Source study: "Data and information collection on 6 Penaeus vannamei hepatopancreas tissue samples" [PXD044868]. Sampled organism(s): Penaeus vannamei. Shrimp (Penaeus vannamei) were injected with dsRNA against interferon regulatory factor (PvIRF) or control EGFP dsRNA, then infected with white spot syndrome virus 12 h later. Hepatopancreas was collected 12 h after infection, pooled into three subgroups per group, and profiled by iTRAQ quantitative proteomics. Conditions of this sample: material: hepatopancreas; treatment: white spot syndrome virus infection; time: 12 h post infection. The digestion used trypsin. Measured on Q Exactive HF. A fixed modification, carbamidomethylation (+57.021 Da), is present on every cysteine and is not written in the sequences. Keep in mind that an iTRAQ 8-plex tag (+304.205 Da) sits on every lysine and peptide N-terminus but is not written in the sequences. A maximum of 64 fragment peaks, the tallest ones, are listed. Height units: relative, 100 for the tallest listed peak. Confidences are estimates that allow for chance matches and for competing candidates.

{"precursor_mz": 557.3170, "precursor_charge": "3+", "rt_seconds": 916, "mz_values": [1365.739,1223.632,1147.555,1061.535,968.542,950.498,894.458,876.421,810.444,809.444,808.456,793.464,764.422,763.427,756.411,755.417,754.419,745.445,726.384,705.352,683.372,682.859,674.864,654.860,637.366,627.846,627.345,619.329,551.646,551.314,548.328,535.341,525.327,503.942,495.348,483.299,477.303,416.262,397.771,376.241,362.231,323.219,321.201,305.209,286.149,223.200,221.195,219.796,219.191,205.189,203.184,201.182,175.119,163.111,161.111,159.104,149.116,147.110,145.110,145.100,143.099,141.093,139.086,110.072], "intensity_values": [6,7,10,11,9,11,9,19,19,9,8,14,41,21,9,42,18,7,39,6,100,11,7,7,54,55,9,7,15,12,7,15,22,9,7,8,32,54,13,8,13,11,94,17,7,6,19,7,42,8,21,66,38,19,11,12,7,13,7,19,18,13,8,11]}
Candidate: GKGNSSDIQR (confidence 0.99)
Chemical formula: C55[13C]14H120N22[15N]2O23
Theoretical neutral mass: 1668.9369 Da
Intensity explained: 20%
Cleavages seen: 5 of 9
Neutral mass: 1668.929 Da
Residues the ladder does not order: G3-N4, S5-D7, I8-Q9
Marked peaks: b7^2+ = 627.846, y3 = 416.262, y1 = 175.119, y8 = 876.421, p-NH3^3+ = 551.646, b2^2+ = 397.771, b1 = 362.231, p-H2O^3+ = 551.314, b4^2+ = 483.299, b7-NH3^2+ = 619.329, y2-NH3 = 286.149, y9^2+ = 654.860, y6 = 705.352